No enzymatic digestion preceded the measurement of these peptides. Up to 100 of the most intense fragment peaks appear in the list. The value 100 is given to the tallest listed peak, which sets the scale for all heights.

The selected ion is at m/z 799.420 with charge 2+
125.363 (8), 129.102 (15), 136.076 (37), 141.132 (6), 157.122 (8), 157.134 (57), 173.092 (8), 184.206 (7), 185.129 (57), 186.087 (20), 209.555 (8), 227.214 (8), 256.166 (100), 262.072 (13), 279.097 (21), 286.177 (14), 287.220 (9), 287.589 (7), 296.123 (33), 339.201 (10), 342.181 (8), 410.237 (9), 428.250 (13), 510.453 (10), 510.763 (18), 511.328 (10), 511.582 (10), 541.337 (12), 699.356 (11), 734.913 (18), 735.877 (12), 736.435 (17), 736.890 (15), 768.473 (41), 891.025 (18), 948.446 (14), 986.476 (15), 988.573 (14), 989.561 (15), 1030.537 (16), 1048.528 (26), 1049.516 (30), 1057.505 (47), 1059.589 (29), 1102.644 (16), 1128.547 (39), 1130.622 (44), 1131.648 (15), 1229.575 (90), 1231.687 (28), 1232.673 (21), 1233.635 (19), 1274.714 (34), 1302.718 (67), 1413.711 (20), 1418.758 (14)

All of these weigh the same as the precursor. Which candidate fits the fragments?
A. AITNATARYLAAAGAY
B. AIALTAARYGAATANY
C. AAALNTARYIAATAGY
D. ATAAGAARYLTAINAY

Pick B, AIALTAARYGAATANY. For the b and y ions, the match counts are 3 for A, 15 for B, 0 for C and 2 for D.

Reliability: confident, 99%
Identified fragments: immonium Y = 136.08 | a2 = 157.13 | int TA = 173.09 | b2 = 185.13 | int AN = 186.09 | b3 = 256.17 | y2-NH3 = 279.10 | int ALT = 286.18 | y2 = 296.12 | b6 = 541.34 | b8 = 768.47 | y9 = 986.48 | b10 = 988.57 | y10 = 1057.51 | b11 = 1059.59 | a12 = 1102.64 | y11 = 1128.55 | b12 = 1130.62 | y12 = 1229.58 | b13 = 1231.69 | b14 = 1302.72 | y14 = 1413.71